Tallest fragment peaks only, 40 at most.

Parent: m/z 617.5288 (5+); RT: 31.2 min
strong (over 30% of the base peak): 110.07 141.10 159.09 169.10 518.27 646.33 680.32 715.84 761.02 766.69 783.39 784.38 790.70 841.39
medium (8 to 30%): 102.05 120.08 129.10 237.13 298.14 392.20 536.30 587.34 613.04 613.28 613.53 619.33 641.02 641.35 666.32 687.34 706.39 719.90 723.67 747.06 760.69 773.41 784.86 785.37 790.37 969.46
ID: HVWLTESNPVHIEHWGVFVKTPEITK
ID confidence: possible
Observed mass: 3082.608 Da
Fragment ions: 587.34 y5; 641.02 y16^3+; 706.39 y18^3+; 773.41 y20^3+; 237.13 b2; 536.30 b4; 129.10 y1-18; 619.33 b5-18; 102.05 Imm-E; 110.07 Imm-H; 120.08 Imm-F; 159.09 Imm-W; 641.35 y16^3+ isotope

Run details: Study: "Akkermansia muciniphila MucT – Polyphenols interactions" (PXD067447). Sample from Akkermansia muciniphila ATCC BAA-835. Sample details: strain: MucT (ATCC BAA-835); material: cells; medium: basal medium; treatment: vehicle control; time: 21 h. Digested with trypsin. Which instrument and fragmentation? Orbitrap Exploris 480 and HCD.